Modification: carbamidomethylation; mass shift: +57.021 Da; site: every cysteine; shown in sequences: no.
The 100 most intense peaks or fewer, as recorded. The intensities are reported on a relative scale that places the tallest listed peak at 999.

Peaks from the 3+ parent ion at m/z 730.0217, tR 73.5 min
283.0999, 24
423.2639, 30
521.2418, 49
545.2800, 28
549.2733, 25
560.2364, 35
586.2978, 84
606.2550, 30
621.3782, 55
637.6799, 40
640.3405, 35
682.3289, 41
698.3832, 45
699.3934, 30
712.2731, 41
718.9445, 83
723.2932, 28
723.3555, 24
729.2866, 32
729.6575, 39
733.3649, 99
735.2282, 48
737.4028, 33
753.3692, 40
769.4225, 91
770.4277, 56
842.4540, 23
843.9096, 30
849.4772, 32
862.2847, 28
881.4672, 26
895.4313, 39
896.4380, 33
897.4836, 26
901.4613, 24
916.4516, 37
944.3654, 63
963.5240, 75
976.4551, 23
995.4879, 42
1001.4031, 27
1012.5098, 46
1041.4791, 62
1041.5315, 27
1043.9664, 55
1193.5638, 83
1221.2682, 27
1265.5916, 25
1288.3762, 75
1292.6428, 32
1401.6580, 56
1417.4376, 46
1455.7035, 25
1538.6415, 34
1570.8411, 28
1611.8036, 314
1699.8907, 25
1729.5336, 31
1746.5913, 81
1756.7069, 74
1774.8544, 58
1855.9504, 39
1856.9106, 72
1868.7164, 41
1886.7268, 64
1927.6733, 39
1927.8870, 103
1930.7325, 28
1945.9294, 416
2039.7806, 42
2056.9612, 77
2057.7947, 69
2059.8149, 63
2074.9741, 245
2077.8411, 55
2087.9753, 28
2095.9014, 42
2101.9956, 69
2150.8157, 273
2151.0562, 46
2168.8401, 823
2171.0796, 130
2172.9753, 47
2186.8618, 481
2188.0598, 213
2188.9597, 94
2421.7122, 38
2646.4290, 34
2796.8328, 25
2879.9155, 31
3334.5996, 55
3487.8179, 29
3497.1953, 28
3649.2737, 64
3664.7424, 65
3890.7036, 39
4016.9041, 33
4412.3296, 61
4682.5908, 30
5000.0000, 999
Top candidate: IENGYPLHAPEAYFTYFR - 99%
Mods: none; Elemental formula: C105H142N24O28; Theoretical neutral mass: 2187.0425 Da; Precursor error: +0.3 ppm; Matched intensity: 24%; Cleavages seen: 10 of 17; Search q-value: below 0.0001; Neutral mass: 2187.043 Da; Order not fixed by the main ion series: P6-L7, H8-A9, P10-A12, T15-R18
Marked peaks:
* 560.2364 = b5-NH3
* 586.2978 = y4
* 733.3649 = y5
* 843.9096 = b15-NH3 2+
* 916.4516 = y15 2+
* 995.4879 = b9
* 1193.5638 = y9
* 1292.6428 = b12
* 1401.6580 = y11
* 1455.7035 = b13
* 1611.8036 = y13
* 1774.8544 = y14
* 1927.8870 = y16-H2O
* 1945.9294 = y16
* 2056.9612 = y17-H2O
* 2074.9741 = y17
* 2188.0598 = parent

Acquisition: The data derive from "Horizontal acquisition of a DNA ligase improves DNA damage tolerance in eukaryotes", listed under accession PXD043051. Organism of origin: Adineta vaga. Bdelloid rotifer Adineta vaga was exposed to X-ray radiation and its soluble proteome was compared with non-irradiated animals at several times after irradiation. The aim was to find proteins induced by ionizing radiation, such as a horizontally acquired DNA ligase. Recorded for this sample: material: whole animal soluble protein extract. Proteins were cut into peptides with trypsin. The data come from timsTOF Pro.